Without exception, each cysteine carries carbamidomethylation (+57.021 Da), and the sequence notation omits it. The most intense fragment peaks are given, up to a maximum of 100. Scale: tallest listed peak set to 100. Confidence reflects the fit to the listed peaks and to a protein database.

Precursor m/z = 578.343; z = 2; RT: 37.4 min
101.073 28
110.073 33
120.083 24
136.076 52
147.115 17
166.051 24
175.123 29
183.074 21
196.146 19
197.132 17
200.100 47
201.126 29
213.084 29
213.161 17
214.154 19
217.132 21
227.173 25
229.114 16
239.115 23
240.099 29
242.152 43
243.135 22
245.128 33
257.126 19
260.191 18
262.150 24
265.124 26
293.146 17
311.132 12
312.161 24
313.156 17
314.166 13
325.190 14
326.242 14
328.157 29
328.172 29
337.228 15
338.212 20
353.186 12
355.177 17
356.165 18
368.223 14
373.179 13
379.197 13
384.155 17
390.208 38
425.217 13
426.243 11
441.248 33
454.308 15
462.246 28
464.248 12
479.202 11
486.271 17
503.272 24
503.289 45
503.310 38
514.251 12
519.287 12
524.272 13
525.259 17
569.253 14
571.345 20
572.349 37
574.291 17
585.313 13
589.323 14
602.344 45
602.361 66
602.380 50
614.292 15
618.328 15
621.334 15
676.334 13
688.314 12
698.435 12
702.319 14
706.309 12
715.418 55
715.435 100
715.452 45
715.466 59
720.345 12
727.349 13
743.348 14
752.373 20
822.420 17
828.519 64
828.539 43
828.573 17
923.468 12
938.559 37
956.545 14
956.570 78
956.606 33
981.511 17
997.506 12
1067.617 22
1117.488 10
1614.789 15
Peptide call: AQQILVLQSR - very high, 99%
Calculated mass: 1154.6772 Da
Share of listed intensity explained: 22%
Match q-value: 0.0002
Precursor neutral mass: 1154.671 Da
Order not fixed by the main ion series: A1-Q2, S9-R10
Ions assigned:
  602.361 y(5)
  200.100 b(2)
  715.452 y(6)
  503.289 y(4)
  828.539 y(7)
  390.208 y(3)
  245.128 y(2)-NH3
  441.248 b(4)
  956.606 y(8)
  328.157 b(3)
  262.150 y(2)
  1067.617 y(9)-NH3
  183.074 b(2)-NH3
  486.271 y(4)-NH3
  326.242 ILV internal
  373.179 y(3)-NH3
  311.132 b(3)-NH3

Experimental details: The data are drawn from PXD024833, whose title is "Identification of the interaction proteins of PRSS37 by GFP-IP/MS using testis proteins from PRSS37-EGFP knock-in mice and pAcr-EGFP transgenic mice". The origin of the sample is Mus musculus. Recorded for this sample: material: testis; genotype: PRSS37-EGFP knock-in heterozygous; extract: anti-GFP immunoprecipitation. The protease used was trypsin. Measured on TripleTOF 5600.